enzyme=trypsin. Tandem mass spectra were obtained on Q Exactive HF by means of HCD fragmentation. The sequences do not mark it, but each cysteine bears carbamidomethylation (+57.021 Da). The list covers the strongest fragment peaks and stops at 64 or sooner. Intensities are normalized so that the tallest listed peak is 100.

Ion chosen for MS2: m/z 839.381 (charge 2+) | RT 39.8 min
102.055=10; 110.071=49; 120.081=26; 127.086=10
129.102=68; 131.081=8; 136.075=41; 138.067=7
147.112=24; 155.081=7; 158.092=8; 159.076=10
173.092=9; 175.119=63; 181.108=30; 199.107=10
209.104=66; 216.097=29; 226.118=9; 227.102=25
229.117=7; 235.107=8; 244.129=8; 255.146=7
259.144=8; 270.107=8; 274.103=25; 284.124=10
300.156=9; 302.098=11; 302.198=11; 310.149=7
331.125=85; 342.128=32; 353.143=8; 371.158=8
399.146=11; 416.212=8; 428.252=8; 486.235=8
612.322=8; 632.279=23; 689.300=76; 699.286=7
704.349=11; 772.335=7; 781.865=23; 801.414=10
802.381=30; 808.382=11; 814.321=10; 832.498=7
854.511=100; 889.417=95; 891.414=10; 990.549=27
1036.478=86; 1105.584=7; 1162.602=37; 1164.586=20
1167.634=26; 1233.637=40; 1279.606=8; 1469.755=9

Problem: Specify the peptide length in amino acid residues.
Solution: It has 15 residues.

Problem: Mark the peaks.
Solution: 175.119 y1 +R; 632.279 y5; 689.300 y6 +G; 802.381 y7 +L; 889.417 y8 +S; 1036.478 y9 +F; 1164.586 y10 +K; 1279.606 y11 +D; 781.865 y14^2 +GPE; 270.107 b3 +DGP; 399.146 b4 +E; 158.092 y1-NH3; 284.124 int GPE; 342.128 int PED; 102.055 immonium E; 120.081 immonium F

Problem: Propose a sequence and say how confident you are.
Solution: DGPEDKFSLGPCAER (99%)

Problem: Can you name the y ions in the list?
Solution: y1, y5, y6, y7, y8, y9, y10, y11 and y14.